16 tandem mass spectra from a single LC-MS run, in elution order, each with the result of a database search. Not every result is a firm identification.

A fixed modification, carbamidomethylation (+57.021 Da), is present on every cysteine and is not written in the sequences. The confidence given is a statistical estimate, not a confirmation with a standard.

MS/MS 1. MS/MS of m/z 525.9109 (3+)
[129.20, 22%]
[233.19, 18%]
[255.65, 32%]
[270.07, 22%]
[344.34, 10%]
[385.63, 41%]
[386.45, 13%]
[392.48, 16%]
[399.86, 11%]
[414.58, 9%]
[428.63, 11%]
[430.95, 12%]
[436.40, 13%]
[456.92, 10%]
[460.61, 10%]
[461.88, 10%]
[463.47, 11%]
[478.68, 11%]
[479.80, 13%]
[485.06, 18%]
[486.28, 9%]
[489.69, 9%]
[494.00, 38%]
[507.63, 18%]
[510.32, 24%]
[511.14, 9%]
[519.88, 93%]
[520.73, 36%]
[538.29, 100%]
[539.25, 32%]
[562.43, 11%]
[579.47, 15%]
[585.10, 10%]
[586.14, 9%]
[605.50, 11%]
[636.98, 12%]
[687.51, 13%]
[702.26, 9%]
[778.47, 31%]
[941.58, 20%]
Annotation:
  436.40 y3
  778.47 y6
  941.58 y7
  519.88 y8^2
  538.29 b4
  270.07 b4^2
  399.86 b6^2
  456.92 b7^2
  129.20 y1-H2O
  539.25 b4+i
Ranking: {"MRLHPYNNNCEK": "90%"}
PTMs: only the fixed ones
Bonds covered: 5 of 11
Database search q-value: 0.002
Measured neutral mass: 1574.711 Da
Residues the ladder does not order: M1-H4, C10-K12

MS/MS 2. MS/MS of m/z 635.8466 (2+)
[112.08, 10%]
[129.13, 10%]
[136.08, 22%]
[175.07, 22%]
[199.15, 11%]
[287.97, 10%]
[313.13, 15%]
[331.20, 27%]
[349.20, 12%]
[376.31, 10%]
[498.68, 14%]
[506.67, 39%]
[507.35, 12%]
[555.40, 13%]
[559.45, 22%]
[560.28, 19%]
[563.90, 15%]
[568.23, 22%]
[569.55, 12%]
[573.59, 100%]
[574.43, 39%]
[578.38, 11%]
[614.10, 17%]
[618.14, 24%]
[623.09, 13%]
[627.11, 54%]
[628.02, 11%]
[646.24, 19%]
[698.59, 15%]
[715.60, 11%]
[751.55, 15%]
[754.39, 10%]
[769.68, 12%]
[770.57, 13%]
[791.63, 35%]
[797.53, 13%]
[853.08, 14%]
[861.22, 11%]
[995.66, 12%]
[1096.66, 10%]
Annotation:
  175.07 y1
  331.20 y2
  573.59 y4
  715.60 y6
  506.67 y9^2
  563.90 y10^2
  1096.66 b11
  313.13 y2-H2O
  797.53 y7-NH3
  627.11 precursor-H2O^2
  574.43 y4+i
Ranking: {"GSNPTVAALERR": "99%"}
PTMs: none
Bonds covered: 6 of 11
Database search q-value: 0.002
Measured neutral mass: 1269.679 Da
Residues the ladder does not order: G1-S2, P4-V6, L9-E10

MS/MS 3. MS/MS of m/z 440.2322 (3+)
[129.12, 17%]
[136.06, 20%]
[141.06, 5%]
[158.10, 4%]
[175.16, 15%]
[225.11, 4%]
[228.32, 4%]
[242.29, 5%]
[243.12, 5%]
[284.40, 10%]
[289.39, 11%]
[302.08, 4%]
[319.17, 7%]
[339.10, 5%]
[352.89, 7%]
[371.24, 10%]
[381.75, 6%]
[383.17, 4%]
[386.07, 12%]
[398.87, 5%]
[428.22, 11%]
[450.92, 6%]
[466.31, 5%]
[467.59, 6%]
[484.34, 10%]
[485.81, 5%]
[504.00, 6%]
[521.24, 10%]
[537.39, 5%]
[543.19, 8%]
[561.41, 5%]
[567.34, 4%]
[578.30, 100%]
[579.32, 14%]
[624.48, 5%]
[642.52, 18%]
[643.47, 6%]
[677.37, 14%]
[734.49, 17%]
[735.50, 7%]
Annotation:
  175.16 y1
  521.24 y4
  677.37 y5
  339.10 y5^2
  543.19 b4
  642.52 b5
  158.10 y1-NH3
  624.48 b5-H2O
  129.12 a1
  242.29 a2
  428.22 a3
  643.47 b5+i
Ranking: {"RLWSVRECGR": "65%"}
Measured neutral mass: 1317.675 Da

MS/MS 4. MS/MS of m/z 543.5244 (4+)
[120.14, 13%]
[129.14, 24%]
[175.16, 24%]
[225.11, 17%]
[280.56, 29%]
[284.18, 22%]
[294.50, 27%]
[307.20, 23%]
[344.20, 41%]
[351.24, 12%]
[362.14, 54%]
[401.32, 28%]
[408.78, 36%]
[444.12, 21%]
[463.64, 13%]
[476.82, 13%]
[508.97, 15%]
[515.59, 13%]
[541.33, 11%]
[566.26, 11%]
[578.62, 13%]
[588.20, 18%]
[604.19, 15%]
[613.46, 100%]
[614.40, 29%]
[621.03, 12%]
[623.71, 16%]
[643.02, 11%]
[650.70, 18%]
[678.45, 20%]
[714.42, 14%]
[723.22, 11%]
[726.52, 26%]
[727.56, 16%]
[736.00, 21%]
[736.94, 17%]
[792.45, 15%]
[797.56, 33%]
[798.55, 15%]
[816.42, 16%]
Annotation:
  175.16 y1
  401.32 y3
  613.46 y5
  307.20 y5^2
  726.52 y6
  797.56 y7
  578.62 y10^2
  643.02 y11^2
  678.45 y12^2
  736.00 y13^2
  792.45 y14^2
  225.11 b2
  362.14 b3
  588.20 b5
  351.24 b6^2
  816.42 b7
  408.78 b7^2
  508.97 b9^2
  566.26 b10^2
  623.71 b11^2
  723.22 b13^2
  344.20 b3-H2O
  714.42 b13-H2O^2
  614.40 y5+i
  727.56 y6+i
  798.55 y7+i
Ranking: {"SHHPELDAEDDKALPDLIR": "99%"}
PTMs: none
Bonds covered: 14 of 18
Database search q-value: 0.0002
Measured neutral mass: 2170.068 Da
Residues the ladder does not order: S1-H2, P4-E5, P15-D16

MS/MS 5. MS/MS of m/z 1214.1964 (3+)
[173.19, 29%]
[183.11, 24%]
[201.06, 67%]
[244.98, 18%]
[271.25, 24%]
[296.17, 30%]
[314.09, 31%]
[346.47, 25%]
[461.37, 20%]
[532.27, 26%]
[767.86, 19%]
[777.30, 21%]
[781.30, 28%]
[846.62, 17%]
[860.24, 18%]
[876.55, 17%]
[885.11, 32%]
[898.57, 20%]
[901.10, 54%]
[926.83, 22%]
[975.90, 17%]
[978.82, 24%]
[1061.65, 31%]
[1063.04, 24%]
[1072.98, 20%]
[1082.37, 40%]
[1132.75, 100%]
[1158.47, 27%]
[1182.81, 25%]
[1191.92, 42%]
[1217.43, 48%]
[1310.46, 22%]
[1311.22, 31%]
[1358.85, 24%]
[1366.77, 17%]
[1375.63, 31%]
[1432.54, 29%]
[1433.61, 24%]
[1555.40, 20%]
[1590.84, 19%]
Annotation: none made
Ranking: unknown
Measured neutral mass: 3639.567 Da

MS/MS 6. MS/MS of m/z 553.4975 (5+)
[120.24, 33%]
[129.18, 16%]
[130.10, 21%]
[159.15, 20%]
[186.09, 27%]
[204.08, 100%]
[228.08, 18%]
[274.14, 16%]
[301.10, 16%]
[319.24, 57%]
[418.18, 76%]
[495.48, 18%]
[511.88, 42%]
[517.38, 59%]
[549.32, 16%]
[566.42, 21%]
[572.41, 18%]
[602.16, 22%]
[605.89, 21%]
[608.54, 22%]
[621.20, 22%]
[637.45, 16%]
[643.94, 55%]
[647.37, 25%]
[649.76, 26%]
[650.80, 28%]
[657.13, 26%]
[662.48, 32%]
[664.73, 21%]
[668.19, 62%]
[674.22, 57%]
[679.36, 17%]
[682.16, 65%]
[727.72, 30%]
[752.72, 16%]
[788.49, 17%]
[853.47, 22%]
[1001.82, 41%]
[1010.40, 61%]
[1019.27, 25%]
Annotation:
  204.08 y2
  319.24 y3
  418.18 y4
  517.38 y5
  788.49 y16^2
  495.48 b4
  566.42 b5
  752.72 b6
  853.47 b7
  1019.27 b19^2
  129.18 y1-H2O
  130.10 y1-NH3
  186.09 y2-H2O
  549.32 b5-NH3
  727.72 y7 or b13-H2O^2
  120.24 F immonium
  159.15 W immonium
Ranking: {"QLRPAWTFSTGLLNGHEGAPLVVDGK": "90%"}
PTMs: none
Bonds covered: 10 of 25
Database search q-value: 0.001
Measured neutral mass: 2762.451 Da
Residues the ladder does not order: Q1-P4, F8-T10, G11-A19, P20-L21, G25-K26

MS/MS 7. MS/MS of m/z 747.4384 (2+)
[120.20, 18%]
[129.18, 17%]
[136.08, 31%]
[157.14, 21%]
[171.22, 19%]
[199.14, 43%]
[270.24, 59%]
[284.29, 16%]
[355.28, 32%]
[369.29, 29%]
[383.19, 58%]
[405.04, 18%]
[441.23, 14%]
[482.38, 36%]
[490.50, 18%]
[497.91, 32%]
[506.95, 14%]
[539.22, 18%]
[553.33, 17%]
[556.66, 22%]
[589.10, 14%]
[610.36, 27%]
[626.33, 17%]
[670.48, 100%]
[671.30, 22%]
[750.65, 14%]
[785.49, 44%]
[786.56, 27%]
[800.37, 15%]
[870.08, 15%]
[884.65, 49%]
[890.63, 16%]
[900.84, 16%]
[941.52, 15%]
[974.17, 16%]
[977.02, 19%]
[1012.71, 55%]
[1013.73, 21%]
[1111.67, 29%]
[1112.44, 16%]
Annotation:
  670.48 y6
  785.49 y7
  884.65 y8
  1012.71 y9
  506.95 y9^2
  1111.67 y10
  556.66 y10^2
  199.14 b2
  270.24 b3
  383.19 b4
  482.38 b5
  610.36 b6
  157.14 y1-H2O
  171.22 a2
  355.28 a4
  671.30 y6+i
  786.56 y7+i
  1013.73 y9+i
Ranking: {"VVAIVQVDPSTPLR": "99%"}
PTMs: none
Bonds covered: 7 of 13
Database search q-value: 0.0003
Measured neutral mass: 1492.862 Da
Residues the ladder does not order: P9-R14

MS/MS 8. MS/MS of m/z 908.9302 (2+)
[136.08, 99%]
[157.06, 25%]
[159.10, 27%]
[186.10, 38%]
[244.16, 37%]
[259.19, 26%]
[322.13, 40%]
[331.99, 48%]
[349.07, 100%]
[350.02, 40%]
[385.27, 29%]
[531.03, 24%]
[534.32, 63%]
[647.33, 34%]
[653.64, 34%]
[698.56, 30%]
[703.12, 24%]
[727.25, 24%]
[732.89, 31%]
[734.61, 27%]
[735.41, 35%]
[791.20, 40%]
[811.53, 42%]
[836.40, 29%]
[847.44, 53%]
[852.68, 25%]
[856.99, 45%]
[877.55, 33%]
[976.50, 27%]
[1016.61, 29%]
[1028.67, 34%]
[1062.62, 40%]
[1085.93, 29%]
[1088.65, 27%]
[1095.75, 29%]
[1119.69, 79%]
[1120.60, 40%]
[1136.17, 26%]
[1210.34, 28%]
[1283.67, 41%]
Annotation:
  534.32 y4
  647.33 y5
  734.61 y6
  847.44 y7
  1062.62 y9
  1119.69 y10
  186.10 b2
  349.07 b3
  698.56 b5
  1283.67 b11
  157.06 y1-H2O
  259.19 y2-NH3
  727.25 a6
  136.08 Y immonium
  159.10 W immonium
  1120.60 y10+i
Ranking: {"NAYWYGSQLSIEETR": "99%"}
PTMs: none
Bonds covered: 8 of 14
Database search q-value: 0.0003
Measured neutral mass: 1815.846 Da
Residues the ladder does not order: N1-A2, W4-Y5, S7-Q8, E12-R15

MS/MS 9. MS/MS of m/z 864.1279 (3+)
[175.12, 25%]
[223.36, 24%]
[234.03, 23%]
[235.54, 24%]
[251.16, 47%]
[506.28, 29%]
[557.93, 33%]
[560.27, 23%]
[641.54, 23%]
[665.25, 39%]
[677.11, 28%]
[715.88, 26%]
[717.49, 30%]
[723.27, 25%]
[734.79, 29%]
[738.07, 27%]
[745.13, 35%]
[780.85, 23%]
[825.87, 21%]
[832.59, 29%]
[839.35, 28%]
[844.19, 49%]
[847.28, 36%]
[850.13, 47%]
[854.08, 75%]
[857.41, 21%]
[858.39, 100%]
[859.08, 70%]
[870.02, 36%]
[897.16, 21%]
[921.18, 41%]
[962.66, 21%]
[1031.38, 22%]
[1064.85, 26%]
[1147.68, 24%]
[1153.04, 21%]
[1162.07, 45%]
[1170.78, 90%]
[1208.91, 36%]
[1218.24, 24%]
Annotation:
  175.12 y1
  859.08 y7
  665.25 y11^2
  844.19 y14^2
  1064.85 y18^2
  1170.78 y20^2
  780.85 y20^3
  251.16 b2
  677.11 b6
  745.13 b13^2
  1031.38 b18^2
  1208.91 b21^2
  857.41 b15-H2O^2
Ranking: {"HLLVVDQVENDAREITLDQARR": "90%"}
PTMs: none
Bonds covered: 9 of 21
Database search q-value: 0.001
Measured neutral mass: 2589.362 Da
Residues the ladder does not order: H1-L2, L3-V4, V5-D6, Q7-V8, E9-D11, A12-R13, E14-I15, T16-D18, Q19-R21

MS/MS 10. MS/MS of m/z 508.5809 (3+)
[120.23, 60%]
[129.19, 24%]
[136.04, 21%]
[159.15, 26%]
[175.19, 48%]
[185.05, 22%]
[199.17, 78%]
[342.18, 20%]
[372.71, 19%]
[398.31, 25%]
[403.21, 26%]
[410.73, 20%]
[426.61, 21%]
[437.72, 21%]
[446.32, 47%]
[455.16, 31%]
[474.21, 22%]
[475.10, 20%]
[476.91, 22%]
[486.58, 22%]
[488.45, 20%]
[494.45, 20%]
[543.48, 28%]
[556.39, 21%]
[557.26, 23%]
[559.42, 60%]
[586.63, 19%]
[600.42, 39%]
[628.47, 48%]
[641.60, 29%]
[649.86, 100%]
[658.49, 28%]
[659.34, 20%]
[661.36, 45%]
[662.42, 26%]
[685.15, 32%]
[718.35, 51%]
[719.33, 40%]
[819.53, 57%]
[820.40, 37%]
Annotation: none made
Ranking: unassigned
Measured neutral mass: 1522.721 Da

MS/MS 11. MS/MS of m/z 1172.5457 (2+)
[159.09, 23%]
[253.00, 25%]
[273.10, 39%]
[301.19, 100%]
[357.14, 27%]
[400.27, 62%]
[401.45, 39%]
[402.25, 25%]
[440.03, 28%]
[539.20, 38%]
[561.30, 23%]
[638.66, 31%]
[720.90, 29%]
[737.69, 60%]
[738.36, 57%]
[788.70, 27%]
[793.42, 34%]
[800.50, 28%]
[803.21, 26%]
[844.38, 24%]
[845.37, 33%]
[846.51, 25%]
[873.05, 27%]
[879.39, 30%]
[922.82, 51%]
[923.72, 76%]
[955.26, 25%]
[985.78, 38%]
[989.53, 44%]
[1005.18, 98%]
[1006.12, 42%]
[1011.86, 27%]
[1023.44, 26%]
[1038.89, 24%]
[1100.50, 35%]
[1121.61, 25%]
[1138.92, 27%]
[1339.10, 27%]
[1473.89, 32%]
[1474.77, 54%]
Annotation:
  561.30 y5
  1121.61 y11
  1473.89 y15
  737.69 y15^2
  922.82 y19^2
  301.19 b2
  400.27 b3
  357.14 y3-H2O
  273.10 a2
  159.09 W immonium
Ranking: {"NWVTPDGTPGPTGEGGFIGEAER": "80%"}
Measured neutral mass: 2343.077 Da

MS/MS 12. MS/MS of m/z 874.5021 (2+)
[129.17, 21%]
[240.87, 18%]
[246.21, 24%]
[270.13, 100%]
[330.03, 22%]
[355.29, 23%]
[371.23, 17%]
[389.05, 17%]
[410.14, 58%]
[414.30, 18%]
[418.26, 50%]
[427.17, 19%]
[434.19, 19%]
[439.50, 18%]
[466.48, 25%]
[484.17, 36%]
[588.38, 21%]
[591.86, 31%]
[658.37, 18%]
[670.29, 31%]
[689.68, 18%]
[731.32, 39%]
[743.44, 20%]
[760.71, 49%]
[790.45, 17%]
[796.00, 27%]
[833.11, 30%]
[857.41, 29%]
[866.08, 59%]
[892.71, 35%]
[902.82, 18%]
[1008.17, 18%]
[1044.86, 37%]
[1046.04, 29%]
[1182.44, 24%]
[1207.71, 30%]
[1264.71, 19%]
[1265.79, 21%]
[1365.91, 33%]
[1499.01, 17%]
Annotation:
  246.21 y2
  418.26 y4
  588.38 y6
  689.68 y7
  760.71 y8
  1044.86 y11
  1207.71 y12
  1264.71 y13
  1365.91 y14
  270.13 b3
  484.17 b5
  466.48 b5-H2O
  857.41 b9-H2O
  355.29 a4
  129.17 a2 or y1-H2O
  743.44 b8-H2O or y8-NH3
  1046.04 y11+i
Ranking: {"GVILTGYGNIATAVTAVK": "99%"}
PTMs: none
Bonds covered: 10 of 17
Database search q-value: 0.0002
Measured neutral mass: 1746.990 Da
Residues the ladder does not order: G1-I3, G8-I10, A13-V14, T15-A16, V17-K18

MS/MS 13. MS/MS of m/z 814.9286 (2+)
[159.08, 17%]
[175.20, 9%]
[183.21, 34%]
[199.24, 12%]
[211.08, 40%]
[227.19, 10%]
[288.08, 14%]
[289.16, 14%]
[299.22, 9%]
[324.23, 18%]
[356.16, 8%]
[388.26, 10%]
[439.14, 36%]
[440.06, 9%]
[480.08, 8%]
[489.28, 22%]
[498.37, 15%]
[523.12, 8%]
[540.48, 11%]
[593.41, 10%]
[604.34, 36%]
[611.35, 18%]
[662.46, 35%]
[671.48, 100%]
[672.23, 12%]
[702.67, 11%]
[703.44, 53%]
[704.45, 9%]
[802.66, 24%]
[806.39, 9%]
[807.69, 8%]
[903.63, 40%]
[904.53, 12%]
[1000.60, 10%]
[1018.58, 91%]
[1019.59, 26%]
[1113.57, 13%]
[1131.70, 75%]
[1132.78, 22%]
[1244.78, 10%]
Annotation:
  175.20 y1
  289.16 y2
  388.26 y3
  489.28 y4
  604.34 y5
  703.44 y6
  802.66 y7
  903.63 y8
  1018.58 y9
  1131.70 y10
  1244.78 y11
  671.48 y12^2
  159.08 b2
  288.08 b3
  498.37 b5
  611.35 b6
  1000.60 y9-H2O
  1113.57 y10-H2O
  662.46 y12-H2O^2
  593.41 b6-H2O
  704.45 y6+i
  904.53 y8+i
  1019.59 y9+i
  1132.78 y10+i
Ranking: {"TGEPLLDTVVDTVNR": "99%"}
PTMs: none
Bonds covered: 13 of 14
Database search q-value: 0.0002
Measured neutral mass: 1627.843 Da
Residues the ladder does not order: T1-G2

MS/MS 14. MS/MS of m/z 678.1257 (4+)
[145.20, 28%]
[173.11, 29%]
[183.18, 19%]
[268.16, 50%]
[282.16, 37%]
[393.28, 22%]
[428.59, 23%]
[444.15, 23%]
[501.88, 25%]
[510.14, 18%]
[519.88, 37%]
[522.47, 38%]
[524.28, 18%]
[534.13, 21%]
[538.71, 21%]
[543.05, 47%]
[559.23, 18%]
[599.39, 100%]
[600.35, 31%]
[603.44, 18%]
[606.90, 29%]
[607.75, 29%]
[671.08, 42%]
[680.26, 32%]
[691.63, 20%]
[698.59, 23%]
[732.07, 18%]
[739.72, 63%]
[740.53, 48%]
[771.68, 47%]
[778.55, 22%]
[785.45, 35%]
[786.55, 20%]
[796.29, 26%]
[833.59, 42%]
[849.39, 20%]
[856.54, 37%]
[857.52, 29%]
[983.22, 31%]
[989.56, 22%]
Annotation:
  599.39 y5
  698.59 y6
  785.45 y7
  856.54 y8
  691.63 y13^2
  739.72 y14^2
  173.11 b2
  989.56 b10
  524.28 y4-H2O
  145.20 a2
  393.28 y7^2 or b8-H2O^2
  600.35 y5+i
  786.55 y7+i
Ranking: {"ATLLPHIGDAIEPLAIEVASVGVMHR": "90%"}
PTMs: none
Bonds covered: 8 of 25
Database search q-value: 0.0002
Measured neutral mass: 2708.474 Da
Residues the ladder does not order: A1-T2, L3-A10, I11-E12, L14-V18, G22-R26

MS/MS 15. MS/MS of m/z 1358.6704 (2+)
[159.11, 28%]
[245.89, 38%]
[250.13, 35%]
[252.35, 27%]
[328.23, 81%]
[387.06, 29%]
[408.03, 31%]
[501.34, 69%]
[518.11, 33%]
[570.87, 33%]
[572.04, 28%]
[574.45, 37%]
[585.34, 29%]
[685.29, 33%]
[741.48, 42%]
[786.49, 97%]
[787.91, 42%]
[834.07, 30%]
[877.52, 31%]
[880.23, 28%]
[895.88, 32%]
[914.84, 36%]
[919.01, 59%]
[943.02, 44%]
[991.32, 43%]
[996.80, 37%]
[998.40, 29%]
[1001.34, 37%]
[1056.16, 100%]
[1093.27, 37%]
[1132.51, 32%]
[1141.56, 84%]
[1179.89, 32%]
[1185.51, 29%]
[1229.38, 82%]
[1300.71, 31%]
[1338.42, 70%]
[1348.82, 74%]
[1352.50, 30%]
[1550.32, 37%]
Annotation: none made
Ranking: unknown
Measured neutral mass: 2715.326 Da

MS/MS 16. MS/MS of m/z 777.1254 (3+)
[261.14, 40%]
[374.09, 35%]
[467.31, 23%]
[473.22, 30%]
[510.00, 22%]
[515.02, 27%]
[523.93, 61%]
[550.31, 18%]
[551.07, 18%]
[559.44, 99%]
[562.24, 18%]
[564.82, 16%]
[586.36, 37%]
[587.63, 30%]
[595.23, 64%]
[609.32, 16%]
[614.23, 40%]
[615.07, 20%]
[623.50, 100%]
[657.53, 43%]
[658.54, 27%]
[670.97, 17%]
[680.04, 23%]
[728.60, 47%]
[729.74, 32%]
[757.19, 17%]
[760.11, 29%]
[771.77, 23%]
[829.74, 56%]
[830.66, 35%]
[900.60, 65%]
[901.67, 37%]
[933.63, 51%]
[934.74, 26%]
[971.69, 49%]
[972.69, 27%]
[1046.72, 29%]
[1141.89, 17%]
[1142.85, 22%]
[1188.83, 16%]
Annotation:
  261.14 y3
  586.36 y6
  657.53 y7
  728.60 y8
  829.74 y9
  900.60 y10
  971.69 y11
  1141.89 y13
  933.63 b10
  467.31 b10^2
  1046.72 b11
  523.93 b11^2
  559.44 b12^2
  1188.83 b13
  595.23 b13^2
  623.50 b14^2
  680.04 b15^2
  670.97 b15-H2O^2
  830.66 y9+i
  901.67 y10+i
  934.74 b10+i
  972.69 y11+i
Ranking: {"ATLHPLATAGLAAGLAATAALVLGGK": "99%"}
PTMs: none
Bonds covered: 12 of 25
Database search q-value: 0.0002
Measured neutral mass: 2328.354 Da
Residues the ladder does not order: A1-G10, L21-L23, G24-K26

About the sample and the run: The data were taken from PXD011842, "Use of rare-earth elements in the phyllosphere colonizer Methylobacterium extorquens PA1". The sample under study is from Methylorubrum extorquens PA1. Cells lysed in 8 M urea by sonication, reduced with TCEP, alkylated with iodoacetamide, trypsin-digested, C18-desalted; nanoLC on a 50 cm EASY-Spray C18 column, Orbitrap Fusion DDA top-speed with HCD and ion-trap MS2. Protease for the digest: trypsin. Acquisition: HCD on Orbitrap Fusion. Expect fragment mass errors of up to 0.5 m/z.